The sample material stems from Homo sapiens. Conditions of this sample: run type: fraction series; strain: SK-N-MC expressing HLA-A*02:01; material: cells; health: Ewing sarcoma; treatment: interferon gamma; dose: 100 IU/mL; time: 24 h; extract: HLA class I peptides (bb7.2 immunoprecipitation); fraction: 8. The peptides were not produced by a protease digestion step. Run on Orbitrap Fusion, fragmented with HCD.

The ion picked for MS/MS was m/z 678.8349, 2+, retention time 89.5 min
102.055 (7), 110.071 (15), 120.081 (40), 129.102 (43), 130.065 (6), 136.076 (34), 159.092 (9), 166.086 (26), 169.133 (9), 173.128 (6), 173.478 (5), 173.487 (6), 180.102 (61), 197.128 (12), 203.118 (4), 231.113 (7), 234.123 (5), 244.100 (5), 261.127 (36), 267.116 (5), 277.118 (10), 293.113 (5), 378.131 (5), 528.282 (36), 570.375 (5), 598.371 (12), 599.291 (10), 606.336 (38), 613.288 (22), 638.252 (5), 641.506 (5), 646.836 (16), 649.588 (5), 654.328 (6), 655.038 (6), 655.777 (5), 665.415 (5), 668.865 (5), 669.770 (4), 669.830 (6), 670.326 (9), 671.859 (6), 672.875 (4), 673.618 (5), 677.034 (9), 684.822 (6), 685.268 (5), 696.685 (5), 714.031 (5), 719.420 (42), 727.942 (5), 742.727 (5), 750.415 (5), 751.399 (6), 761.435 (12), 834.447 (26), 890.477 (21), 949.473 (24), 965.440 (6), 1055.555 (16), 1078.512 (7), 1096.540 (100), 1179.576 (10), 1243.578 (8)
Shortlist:
#1 IM(+15.99)FDDIGRNFL: 99%
Mods: oxidation on M2; Formula: C61H93N15O18S; Calculated monoisotopic mass: 1355.6544 Da; Mass error: +0.6 ppm; Matched intensity: 44%; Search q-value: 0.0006; From protein: Ubiquitin-like domain-containing CTD phosphatase 1 (UBLCP1, Q8WVY7); Protein's organism: Homo sapiens
Peak annotations:
Imm-F: 120.081
b2-CH4SO: 197.128
b2: 261.127
FDD internal: 378.131
y5: 606.336
b10++: 613.288
b5: 638.252
prec-CH4SO++: 646.836
prec-H2O++: 669.830
prec-NH3++: 670.326
y6: 719.420
y7: 834.447
y8: 949.473
y9: 1096.540
y10-CH4SO: 1179.576
y10: 1243.578